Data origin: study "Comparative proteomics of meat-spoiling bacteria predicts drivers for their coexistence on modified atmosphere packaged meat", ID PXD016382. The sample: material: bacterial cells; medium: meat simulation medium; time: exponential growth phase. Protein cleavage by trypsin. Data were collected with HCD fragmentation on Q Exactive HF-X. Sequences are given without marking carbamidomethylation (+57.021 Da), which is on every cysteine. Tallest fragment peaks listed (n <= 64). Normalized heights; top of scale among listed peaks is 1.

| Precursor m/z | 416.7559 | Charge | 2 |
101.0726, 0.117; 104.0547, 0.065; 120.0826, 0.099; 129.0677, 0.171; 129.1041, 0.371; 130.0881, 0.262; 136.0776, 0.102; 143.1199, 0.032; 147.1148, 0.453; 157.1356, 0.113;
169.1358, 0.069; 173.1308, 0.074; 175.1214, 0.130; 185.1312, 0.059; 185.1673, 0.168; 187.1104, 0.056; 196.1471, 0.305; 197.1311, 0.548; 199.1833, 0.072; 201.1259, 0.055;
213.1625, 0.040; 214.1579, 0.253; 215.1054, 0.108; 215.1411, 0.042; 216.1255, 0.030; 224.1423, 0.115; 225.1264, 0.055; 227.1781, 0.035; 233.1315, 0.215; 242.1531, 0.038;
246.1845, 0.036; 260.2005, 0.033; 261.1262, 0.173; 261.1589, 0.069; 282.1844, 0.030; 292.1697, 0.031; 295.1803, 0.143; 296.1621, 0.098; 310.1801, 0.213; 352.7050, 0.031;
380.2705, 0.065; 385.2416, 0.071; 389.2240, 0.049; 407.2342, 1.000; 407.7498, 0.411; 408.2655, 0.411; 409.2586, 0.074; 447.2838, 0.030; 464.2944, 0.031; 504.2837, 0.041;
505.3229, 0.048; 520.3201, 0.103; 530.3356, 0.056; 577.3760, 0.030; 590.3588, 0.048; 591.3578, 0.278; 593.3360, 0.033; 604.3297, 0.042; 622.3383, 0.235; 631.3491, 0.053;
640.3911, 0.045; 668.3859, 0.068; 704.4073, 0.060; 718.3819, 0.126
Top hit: QIALPYK
Match confidence: very high
Runners-up: none found
Modifications: none
Matched intensity: 61%
Cleavages seen: 5 of 6
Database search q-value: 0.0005
Species: Carnobacterium divergens
Observed mass: 831.497 Da
Order not shown by the fragments: Q1-I2
What each peak is:
mz,ion
101.0726,a1
129.1041,y1-H2O
130.0881,y1-NH3
136.0776,immonium Y
147.1148,y1
157.1356,internal IA-CO
185.1312,internal IA
214.1579,a2
224.1423,b2-H2O
225.1264,b2-NH3
233.1315,internal PY-CO
242.1531,b2
261.1262,internal PY
282.1844,internal ALP
292.1697,y2-H2O
295.1803,b3-H2O
296.1621,b3-NH3
310.1801,y2
389.2240,y3-H2O
407.2342,y3
407.7498,p-H2O^2
408.2655,b4-H2O
505.3229,b5-H2O
520.3201,y4
591.3578,y5
668.3859,b6-H2O